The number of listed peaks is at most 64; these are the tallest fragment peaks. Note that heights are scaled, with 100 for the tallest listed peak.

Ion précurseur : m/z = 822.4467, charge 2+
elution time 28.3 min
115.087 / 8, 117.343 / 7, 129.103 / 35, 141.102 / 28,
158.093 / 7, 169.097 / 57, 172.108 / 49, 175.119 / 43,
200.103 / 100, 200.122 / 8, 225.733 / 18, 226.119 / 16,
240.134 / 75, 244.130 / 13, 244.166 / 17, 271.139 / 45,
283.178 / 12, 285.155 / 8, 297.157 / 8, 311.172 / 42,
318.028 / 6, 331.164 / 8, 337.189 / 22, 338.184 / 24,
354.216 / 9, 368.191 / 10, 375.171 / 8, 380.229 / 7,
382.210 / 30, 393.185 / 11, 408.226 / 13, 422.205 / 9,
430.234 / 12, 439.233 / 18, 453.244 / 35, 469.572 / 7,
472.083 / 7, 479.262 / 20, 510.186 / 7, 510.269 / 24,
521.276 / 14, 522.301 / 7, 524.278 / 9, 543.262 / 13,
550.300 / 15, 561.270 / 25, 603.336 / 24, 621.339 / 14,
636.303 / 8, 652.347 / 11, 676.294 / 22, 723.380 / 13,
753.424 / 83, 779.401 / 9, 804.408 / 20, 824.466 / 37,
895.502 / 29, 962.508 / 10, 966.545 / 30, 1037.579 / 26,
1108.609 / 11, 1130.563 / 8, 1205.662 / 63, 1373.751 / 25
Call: (cam)-AAAPAPAAAAAPAAAQAPK
Assignment confidence: 0.70
Neutral mass: 1642.879 Da
Annotated peaks: 129.103 y1-H2O | 141.102 internal-AP-CO | 169.097 internal-AP | 172.108 a2 | 200.103 b2 | 240.134 internal-AAP | 244.166 y2 | 271.139 b3 | 285.155 internal-AAAA | 297.157 internal-QAP | 311.172 internal-AAPA | 337.189 internal-APAP | 368.191 b4 | 382.210 internal-PAAAA | 408.226 internal-PAPAA | 439.233 b5 | 453.244 internal-PAAAAA | 479.262 internal-PAPAAA | 510.269 internal-PAAAQA | 603.336 y14²⁺ | 753.424 y8 | 824.466 y9 | 895.502 y10 | 966.545 y11 | 1037.579 y12 | 1108.609 y13 | 1205.662 y14 | 1373.751 y16

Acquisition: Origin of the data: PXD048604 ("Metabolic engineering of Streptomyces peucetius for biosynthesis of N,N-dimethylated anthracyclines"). Taxonomy: Streptomyces peucetius subsp. caesius. Enzymatic digestion was performed using trypsin. Run on Q Exactive HF, fragmented with HCD.